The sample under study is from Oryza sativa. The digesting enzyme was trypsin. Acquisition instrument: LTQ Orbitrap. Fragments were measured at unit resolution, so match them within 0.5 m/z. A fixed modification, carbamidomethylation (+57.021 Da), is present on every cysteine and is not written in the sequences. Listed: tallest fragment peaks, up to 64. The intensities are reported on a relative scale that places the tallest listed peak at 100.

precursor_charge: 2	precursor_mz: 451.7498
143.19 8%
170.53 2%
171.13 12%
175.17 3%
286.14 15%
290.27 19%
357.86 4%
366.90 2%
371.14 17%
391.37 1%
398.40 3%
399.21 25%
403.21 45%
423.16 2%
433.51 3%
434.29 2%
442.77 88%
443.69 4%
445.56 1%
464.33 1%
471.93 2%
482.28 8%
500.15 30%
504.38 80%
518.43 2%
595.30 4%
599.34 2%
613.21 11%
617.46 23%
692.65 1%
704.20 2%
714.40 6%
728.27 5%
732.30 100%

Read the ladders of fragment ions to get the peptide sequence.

Precursor neutral mass is 901.485 Da (m/z 451.7498, charge state 2+).

y series from the C-terminal end, starting value H2O + H+ (19.018):
y1 175.17: +156.15 = R
y2 290.27: +115.10 = D
y3 403.21: +112.94 = L/I
y4 504.38: +101.17 = T
y5 617.46: +113.08 = L/I
y6 732.30: +114.84 = D
Step from the last y ion to MH+: 170.19 = a gap that may be A + V, or G + L/I (this step gives no order)

Beginning at a proton (1.007), read the b ions from the N-terminus:
b2 171.13: +170.12 = a gap that may be A + V, or G + L/I (this step gives no order)
b3 286.14: +115.01 = D
b4 399.21: +113.07 = L/I
b5 500.15: +100.94 = T
b6 613.21: +113.06 = L/I
b7 728.27: +115.06 = D
MH+ - H2O - last b ion: 156.21 = R

Together the steps give <gap 170.12>DLTLDR, with each open stretch written as its mass. L is written for L/I.

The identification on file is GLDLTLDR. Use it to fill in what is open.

Gap 170.12 -> GL (170.106)
The peptide's calculated mass is 901.487 Da.

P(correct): 0.99
Annotated peaks:
- 143.19: a2
- 171.13: b2
- 175.17: y1
- 286.14: b3
- 290.27: y2
- 357.86: y6-H2O++
- 371.14: a4
- 399.21: b4
- 403.21: y3
- 442.77: precursor-H2O++
- 482.28: b5-H2O
- 500.15: b5
- 504.38: y4
- 595.30: b6-H2O
- 613.21: b6
- 617.46: y5
- 714.40: y6-H2O
- 728.27: b7
- 732.30: y6